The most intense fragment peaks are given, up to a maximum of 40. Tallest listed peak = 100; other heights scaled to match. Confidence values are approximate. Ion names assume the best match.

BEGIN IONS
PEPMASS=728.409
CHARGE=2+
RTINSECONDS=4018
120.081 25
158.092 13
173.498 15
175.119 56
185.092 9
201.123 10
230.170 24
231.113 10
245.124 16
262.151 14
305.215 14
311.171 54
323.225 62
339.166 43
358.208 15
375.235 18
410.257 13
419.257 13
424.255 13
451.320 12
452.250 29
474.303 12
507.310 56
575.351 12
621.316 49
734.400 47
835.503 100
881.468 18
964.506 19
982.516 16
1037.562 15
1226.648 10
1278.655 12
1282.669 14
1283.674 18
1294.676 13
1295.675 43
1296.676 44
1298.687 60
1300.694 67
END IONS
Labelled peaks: 175.119 -> y1 | 262.151 -> y2 | 375.235 -> y3 | 474.303 -> y4 | 575.351 -> y5 | 835.503 -> y7 | 1037.562 -> y9 | 419.257 -> b1 | 621.316 -> b3 | 734.400 -> b4 | 881.468 -> b5 | 982.516 -> b6 | 158.092 -> y1-NH3 | 245.124 -> y2-NH3 | 358.208 -> y3-NH3 | 964.506 -> b6-H2O | 201.123 -> internal TV | 120.081 -> F immonium | 305.215 -> intact tag
Proposed peptides:
- [TMTpro]-NSDLFTVLSR: 0.99
Modifications: a TMTpro tag on the N-terminus | Observed mass: 1454.803 Da

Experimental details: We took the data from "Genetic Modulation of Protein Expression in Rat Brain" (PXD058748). Material from Rattus norvegicus was analysed. Digestion enzyme: trypsin. Run on Orbitrap Fusion, fragmented with HCD.